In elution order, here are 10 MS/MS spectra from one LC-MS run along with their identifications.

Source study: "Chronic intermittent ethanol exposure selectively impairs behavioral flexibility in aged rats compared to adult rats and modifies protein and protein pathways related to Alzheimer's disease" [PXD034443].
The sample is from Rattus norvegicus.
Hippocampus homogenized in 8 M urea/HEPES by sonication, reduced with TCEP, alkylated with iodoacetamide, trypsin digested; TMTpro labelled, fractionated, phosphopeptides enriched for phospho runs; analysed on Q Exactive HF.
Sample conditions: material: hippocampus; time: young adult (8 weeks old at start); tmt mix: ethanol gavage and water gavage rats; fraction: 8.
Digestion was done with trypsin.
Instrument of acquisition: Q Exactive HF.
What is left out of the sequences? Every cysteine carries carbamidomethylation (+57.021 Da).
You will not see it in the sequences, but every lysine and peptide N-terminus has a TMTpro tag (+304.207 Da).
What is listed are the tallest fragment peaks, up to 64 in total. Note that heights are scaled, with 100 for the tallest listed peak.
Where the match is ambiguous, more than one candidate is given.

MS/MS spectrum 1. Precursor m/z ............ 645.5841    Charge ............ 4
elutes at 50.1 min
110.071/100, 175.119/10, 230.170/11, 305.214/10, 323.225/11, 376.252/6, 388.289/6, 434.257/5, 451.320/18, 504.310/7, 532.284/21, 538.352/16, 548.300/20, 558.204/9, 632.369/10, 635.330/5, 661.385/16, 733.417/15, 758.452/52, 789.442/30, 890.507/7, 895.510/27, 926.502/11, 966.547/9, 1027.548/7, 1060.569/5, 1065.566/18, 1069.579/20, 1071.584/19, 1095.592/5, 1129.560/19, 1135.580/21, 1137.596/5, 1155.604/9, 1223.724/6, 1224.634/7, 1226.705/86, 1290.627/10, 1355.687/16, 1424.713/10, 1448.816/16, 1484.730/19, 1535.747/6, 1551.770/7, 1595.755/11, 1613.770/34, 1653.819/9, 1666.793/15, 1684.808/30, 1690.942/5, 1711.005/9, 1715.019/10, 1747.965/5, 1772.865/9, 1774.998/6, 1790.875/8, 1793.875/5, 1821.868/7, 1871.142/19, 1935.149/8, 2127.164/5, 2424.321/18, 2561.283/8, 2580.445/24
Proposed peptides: {"ENLQHTQAEEEAHLLTQQR": "99%"}
From protein: Serine/threonine-protein kinase TAO3 (Taok3, Q53UA7)
Residues the ladder does not order: A8-E9, T16-Q18
Peak identities: Imm-H = 110.07 | y1 = 175.12 | whole tag = 305.21 | b1 = 434.26 | y4 = 532.28 | b2 = 548.30 | b3 = 661.39 | y6 = 758.45 | b4 = 789.44 | y7 = 895.51 | b5 = 926.50 | y8 = 966.55 | b6 = 1027.55 | y9 = 1095.59 | b7-H2O = 1137.60 | b7 = 1155.60 | y10 = 1224.63 | b9 = 1355.69 | y12 = 1424.71 | b10 = 1484.73 | y13-NH3 = 1535.75 | b11-H2O = 1595.76 | b11 = 1613.77 | y14 = 1653.82 | b12-H2O = 1666.79 | b12 = 1684.81 | y15-H2O = 1772.87 | y15 = 1790.88 | a13 = 1793.88 | b13 = 1821.87

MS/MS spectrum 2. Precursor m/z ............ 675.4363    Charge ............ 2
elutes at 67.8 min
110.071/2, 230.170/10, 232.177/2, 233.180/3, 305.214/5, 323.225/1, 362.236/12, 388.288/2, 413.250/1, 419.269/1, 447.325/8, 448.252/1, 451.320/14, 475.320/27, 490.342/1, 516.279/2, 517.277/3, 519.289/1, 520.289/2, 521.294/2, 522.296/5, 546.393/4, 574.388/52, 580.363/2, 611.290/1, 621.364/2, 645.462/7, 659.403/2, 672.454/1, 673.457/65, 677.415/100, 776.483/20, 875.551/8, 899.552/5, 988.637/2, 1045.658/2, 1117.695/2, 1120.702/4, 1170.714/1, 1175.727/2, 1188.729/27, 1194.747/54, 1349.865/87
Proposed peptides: {"GIVVPEK": "99%"}
From protein: Serine--tRNA ligase, cytoplasmic (Sars1, Q6P799)
Residues the ladder does not order: none
Peak identities: whole tag = 305.21 | b1 = 362.24 | a2 = 447.33 | y1 = 451.32 | b2 = 475.32 | a3 = 546.39 | b3 = 574.39 | y2 = 580.36 | a4 = 645.46 | y3-H2O = 659.40 | b4 = 673.46 | y3 = 677.42 | y4 = 776.48 | y5 = 875.55 | b6 = 899.55 | y6 = 988.64 | p = 1349.87

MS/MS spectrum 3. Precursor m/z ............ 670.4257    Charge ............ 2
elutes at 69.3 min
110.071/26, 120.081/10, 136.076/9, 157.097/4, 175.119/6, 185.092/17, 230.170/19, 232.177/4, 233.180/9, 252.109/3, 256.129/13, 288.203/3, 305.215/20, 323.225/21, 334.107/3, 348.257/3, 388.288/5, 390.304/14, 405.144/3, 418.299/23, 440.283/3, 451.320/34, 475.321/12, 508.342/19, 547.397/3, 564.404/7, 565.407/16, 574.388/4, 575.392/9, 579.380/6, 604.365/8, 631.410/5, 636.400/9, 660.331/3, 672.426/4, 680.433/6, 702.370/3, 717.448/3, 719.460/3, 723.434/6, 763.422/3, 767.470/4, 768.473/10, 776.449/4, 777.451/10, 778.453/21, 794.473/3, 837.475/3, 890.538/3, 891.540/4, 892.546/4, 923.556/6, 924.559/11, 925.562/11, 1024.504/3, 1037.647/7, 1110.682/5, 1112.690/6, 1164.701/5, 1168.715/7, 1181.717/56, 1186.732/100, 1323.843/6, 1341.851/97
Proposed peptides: {"IGVSDIK": "90%"}
From protein: Calcium/calmodulin-dependent protein kinase kinase 1 (Camkk1, P97756)
Residues the ladder does not order: S4-D5
Peak identities: whole tag = 305.22 | a1 = 390.30 | b1 = 418.30 | y1 = 451.32 | b2 = 475.32 | y2 = 564.40 | b3 = 574.39 | b5 = 776.45

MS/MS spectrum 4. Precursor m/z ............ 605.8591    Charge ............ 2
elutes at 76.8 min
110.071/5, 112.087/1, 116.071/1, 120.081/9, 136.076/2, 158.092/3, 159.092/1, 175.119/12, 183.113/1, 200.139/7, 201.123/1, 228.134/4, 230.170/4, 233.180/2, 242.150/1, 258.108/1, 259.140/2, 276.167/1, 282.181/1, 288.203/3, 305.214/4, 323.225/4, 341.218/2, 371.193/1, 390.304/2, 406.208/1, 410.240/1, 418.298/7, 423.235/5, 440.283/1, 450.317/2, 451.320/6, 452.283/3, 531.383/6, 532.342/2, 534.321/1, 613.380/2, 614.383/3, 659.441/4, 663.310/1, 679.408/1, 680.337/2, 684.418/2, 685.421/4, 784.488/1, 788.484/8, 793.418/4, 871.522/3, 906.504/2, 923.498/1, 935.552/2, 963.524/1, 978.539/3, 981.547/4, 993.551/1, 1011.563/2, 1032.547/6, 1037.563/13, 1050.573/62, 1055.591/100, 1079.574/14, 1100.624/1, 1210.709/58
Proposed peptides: {"LIQEFTR": "99%"}
Residues the ladder does not order: none
Peak identities: Imm-R-NH3 = 112.09 | Imm-F = 120.08 | y1-NH3 = 158.09 | y1 = 175.12 | y2-NH3 = 259.14 | y2 = 276.17 | whole tag = 305.21 | a1 = 390.30 | y3-NH3 = 406.21 | b1 = 418.30 | y3 = 423.24 | b2 = 531.38 | b3 = 659.44 | y5-NH3 = 663.31 | y5 = 680.34 | b4 = 788.48 | y6 = 793.42 | b5 = 935.55 | p = 1210.71

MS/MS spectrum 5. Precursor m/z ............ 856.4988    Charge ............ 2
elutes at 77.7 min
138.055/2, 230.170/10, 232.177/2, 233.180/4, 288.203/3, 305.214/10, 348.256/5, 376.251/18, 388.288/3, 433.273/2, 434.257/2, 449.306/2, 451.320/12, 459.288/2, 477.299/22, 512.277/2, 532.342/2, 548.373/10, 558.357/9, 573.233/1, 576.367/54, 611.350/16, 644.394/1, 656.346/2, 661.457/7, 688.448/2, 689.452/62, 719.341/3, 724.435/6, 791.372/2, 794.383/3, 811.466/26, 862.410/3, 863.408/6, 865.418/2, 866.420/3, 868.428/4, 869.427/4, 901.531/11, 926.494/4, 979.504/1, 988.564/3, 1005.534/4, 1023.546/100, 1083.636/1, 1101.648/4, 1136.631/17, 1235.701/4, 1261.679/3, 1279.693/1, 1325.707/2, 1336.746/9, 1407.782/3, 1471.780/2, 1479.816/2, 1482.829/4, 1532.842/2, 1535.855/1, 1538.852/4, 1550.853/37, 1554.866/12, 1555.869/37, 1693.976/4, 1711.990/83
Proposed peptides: {"ATVIPDSLCK": "99%"}
Residues the ladder does not order: none
Peak identities: whole tag = 305.21 | a1 = 348.26 | b1 = 376.25 | a2 = 449.31 | y1 = 451.32 | b2-H2O = 459.29 | b2 = 477.30 | y6++ = 512.28 | a3 = 548.37 | b3-H2O = 558.36 | int(PDSLC) = 573.23 | b3 = 576.37 | y2 = 611.35 | a4 = 661.46 | b4 = 689.45 | y3 = 724.44 | y4 = 811.47 | b6 = 901.53 | y5 = 926.49 | b7 = 988.56 | y6-H2O = 1005.53 | y6 = 1023.55 | b8-H2O = 1083.64 | b8 = 1101.65 | y7 = 1136.63 | y8 = 1235.70 | b9 = 1261.68 | y9 = 1336.75 | p = 1711.99

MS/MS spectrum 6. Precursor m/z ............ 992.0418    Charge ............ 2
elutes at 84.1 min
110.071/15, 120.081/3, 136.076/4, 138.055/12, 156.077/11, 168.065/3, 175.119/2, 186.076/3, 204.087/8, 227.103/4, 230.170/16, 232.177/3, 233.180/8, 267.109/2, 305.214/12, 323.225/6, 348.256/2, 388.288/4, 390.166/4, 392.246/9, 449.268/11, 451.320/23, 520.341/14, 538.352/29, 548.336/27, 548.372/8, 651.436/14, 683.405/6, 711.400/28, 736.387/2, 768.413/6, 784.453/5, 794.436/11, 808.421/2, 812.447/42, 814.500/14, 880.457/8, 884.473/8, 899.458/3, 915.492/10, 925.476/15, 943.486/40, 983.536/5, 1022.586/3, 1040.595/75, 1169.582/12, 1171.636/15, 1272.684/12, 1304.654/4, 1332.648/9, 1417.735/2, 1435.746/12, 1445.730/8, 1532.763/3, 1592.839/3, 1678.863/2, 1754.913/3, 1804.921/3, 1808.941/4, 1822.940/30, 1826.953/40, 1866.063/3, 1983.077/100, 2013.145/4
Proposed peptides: {"SGVYTMPEYLSK": "99%"}
Residues the ladder does not order: P7-E8
Peak identities: Imm-Y = 136.08 | int(PE) = 227.10 | whole tag = 305.21 | int(PEY) = 390.17 | b1 = 392.25 | b2 = 449.27 | y1 = 451.32 | a3 = 520.34 | y2 = 538.35 | b3 = 548.34 | y3 = 651.44 | a4 = 683.41 | b4 = 711.40 | a5 = 784.45 | b5-H2O = 794.44 | b5 = 812.45 | y4 = 814.50 | a6 = 915.49 | b6-H2O = 925.48 | b6 = 943.49 | p-NH3++ = 983.54 | y6-H2O = 1022.59 | y6 = 1040.60 | b8 = 1169.58 | y7 = 1171.64 | y8 = 1272.68 | a9 = 1304.65 | b9 = 1332.65 | y9-H2O = 1417.74 | y9 = 1435.75 | b10 = 1445.73 | b11 = 1532.76 | p = 1983.08

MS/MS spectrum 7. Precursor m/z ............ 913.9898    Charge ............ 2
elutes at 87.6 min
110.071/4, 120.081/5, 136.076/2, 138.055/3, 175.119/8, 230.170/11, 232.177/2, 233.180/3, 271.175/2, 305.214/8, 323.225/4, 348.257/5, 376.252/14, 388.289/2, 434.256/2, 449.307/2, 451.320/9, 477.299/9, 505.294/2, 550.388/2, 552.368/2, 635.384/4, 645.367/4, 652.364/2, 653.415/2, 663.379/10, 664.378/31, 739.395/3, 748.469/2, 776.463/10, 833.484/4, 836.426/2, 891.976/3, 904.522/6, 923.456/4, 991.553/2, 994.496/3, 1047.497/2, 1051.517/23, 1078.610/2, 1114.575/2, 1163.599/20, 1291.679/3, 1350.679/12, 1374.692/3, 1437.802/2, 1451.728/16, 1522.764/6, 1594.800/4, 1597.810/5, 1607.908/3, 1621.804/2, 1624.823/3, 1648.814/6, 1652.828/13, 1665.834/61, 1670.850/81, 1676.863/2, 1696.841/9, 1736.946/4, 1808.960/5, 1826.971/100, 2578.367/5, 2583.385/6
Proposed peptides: {"ATWIGASGDQTFLR": "99%"}
Residues the ladder does not order: G8-D9, Q10-L13
Peak identities: Imm-F = 120.08 | y1 = 175.12 | y2-NH3 = 271.18 | whole tag = 305.21 | a1 = 348.26 | b1 = 376.25 | a2 = 449.31 | b2 = 477.30 | a3 = 635.38 | b3-H2O = 645.37 | b3 = 663.38 | y5 = 664.38 | a4 = 748.47 | b4 = 776.46 | b5 = 833.48 | y7 = 836.43 | b6 = 904.52 | y8 = 923.46 | b7 = 991.55 | y9 = 994.50 | y10 = 1051.52 | b9 = 1163.60 | y12 = 1350.68 | b11-H2O = 1374.69 | y13 = 1451.73 | p = 1826.97

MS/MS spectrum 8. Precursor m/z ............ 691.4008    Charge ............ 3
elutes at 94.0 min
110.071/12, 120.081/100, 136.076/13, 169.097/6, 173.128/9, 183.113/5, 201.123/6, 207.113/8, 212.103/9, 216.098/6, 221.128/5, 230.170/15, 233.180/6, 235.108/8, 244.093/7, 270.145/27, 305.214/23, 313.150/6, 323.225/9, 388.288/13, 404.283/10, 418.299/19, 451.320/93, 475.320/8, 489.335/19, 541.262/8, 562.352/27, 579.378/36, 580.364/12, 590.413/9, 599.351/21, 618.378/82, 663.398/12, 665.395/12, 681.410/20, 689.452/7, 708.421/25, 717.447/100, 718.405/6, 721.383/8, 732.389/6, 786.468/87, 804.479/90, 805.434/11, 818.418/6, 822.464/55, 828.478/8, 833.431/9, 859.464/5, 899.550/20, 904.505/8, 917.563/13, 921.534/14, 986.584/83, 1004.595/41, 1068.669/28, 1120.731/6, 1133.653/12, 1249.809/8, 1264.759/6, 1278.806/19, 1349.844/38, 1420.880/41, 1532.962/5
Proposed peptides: {"LAEVSISFVNEQK": "99%"}
From protein: E3 ubiquitin-protein ligase listerin (Ltn1, F1M9Q3)
Residues the ladder does not order: none
Peak identities: Imm-F = 120.08 | int(SI-CO) = 173.13 | int(SI-H2O) = 183.11 | int(SI) = 201.12 | int(SF-CO) = 207.11 | int(NE-CO) = 216.10 | int(SF) = 235.11 | int(NE) = 244.09 | whole tag = 305.21 | b1 = 418.30 | y1 = 451.32 | b2 = 489.34 | y2-NH3 = 562.35 | y2 = 579.38 | b3 = 618.38 | a4 = 689.45 | y3 = 708.42 | b4 = 717.45 | b5-H2O = 786.47 | b5 = 804.48 | y4-NH3 = 805.43 | y4 = 822.46 | b6-H2O = 899.55 | y5-NH3 = 904.51 | b6 = 917.56 | y5 = 921.53 | b7-H2O = 986.58 | b7 = 1004.60 | b8-H2O = 1133.65

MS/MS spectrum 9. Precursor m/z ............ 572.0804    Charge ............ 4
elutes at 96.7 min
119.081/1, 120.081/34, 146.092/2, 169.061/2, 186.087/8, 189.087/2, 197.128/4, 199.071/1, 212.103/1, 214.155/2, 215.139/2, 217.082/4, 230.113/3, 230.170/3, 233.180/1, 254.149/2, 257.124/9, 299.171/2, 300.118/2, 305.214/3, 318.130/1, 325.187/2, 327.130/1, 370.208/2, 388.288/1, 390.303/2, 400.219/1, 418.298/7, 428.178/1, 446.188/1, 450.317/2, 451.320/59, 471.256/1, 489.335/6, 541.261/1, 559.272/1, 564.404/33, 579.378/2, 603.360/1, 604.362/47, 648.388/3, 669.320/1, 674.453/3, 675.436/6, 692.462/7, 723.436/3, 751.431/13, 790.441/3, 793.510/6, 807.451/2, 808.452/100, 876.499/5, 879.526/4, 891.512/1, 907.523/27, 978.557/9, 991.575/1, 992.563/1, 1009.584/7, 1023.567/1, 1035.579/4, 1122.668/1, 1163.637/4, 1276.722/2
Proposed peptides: {"LADFGVAGQLTDTQIK": "99%"}
Residues the ladder does not order: T11-D12
Peak identities: Imm-F = 120.08 | int(GQ) = 186.09 | int(TD-CO) = 189.09 | int(LT-H2O) = 197.13 | int(TD-H2O) = 199.07 | int(TQ-H2O) = 212.10 | int(LT) = 215.14 | int(TD) = 217.08 | int(TQ) = 230.11 | int(AGQ) = 257.12 | int(GQL) = 299.17 | int(TDT-H2O) = 300.12 | whole tag = 305.21 | int(TDT) = 318.13 | int(AGQL) = 370.21 | a1 = 390.30 | int(GQLT) = 400.22 | b1 = 418.30 | int(TDTQ) = 446.19 | y1 = 451.32 | b2 = 489.34 | y2 = 564.40 | b3 = 604.36 | y3-H2O = 674.45 | y3-NH3 = 675.44 | y3 = 692.46 | a4 = 723.44 | b4 = 751.43 | b5-H2O = 790.44 | y4 = 793.51 | b5 = 808.45 | a6 = 879.53 | y5-NH3 = 891.51 | b6 = 907.52 | b7 = 978.56 | y6-H2O = 991.58 | y6-NH3 = 992.56 | y6 = 1009.58 | b8 = 1035.58 | y7 = 1122.67 | b9 = 1163.64 | b10 = 1276.72

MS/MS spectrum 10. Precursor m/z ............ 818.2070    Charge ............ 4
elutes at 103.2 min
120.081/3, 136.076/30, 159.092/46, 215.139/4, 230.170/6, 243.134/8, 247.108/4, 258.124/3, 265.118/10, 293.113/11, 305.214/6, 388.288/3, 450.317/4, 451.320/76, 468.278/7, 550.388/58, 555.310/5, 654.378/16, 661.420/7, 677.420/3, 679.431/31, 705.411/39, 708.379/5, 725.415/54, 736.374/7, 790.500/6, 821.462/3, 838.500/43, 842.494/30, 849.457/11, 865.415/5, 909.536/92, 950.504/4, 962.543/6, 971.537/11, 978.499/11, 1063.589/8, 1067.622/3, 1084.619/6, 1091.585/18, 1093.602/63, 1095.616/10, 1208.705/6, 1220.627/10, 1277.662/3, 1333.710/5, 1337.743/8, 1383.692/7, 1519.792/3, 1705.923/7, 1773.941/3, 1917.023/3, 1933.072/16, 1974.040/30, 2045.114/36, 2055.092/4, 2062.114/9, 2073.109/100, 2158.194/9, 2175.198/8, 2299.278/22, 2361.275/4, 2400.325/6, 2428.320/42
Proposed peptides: {"YSVALAWLEPDRPNGVILEYEVK": "99%"}
From protein: receptor protein-tyrosine kinase (Epha4, D3ZZK3)
Residues the ladder does not order: P10-R12, P13-N14
Peak identities: Imm-Y = 136.08 | Imm-W = 159.09 | int(LE-CO) = 215.14 | int(LE) = 243.13 | int(AW) = 258.12 | int(EY-CO) = 265.12 | int(EY) = 293.11 | whole tag = 305.21 | y1 = 451.32 | b1 = 468.28 | y2 = 550.39 | b2 = 555.31 | b3 = 654.38 | y3-H2O = 661.42 | y3 = 679.43 | b4 = 725.42 | b5 = 838.50 | y4 = 842.49 | b6 = 909.54 | b14-NH3++ = 950.50 | y5 = 971.54 | a7 = 1067.62 | y6 = 1084.62 | b17++ = 1093.60 | b7 = 1095.62 | b8 = 1208.71 | b9 = 1337.74 | b12 = 1705.92 | b14 = 1917.02 | y14 = 1933.07 | b15 = 1974.04 | a16 = 2045.11 | b16-H2O = 2055.09 | y15 = 2062.11 | b16 = 2073.11 | y16 = 2175.20 | b18 = 2299.28 | y17 = 2361.28 | a19 = 2400.33 | b19 = 2428.32